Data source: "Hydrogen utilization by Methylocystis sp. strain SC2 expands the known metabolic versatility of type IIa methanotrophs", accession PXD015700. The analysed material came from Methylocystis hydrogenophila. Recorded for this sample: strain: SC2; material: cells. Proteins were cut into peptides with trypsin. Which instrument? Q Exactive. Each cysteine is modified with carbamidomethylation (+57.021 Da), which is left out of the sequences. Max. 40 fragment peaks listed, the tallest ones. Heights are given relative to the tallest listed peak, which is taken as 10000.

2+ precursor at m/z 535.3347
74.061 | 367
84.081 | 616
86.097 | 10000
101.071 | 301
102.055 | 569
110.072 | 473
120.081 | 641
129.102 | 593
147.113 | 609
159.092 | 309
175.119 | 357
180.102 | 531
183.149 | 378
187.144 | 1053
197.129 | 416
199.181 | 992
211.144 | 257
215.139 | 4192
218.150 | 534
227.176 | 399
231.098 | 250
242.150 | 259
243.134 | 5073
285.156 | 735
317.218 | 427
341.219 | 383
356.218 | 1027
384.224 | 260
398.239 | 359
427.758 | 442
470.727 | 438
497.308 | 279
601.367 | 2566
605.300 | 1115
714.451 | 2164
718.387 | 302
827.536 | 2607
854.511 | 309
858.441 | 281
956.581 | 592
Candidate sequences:
1. LELLGNLVAK 99%
PTMs: none
Theoretical neutral mass: 1068.6543 Da
Error: +0.5 ppm
Bond coverage: 7 of 9
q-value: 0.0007
Neutral mass: 1068.655 Da
Assignments: y1 +K = 147.11; y2 +A = 218.15; y3 +V = 317.22; y6 +GNL = 601.37; y7 +L = 714.45; y8 +L = 827.54; y9 +E = 956.58; b2 +LE = 243.13; b3 +L = 356.22; y1-H2O = 129.10; a2 = 215.14; int(LL-CO) = 199.18; int(LL) = 227.18; int(LGN) = 285.16; int(GNLV) = 384.22; int(LLGN) = 398.24; imm(K-NH3) = 84.08; imm(L/I) = 86.10; imm(E) = 102.06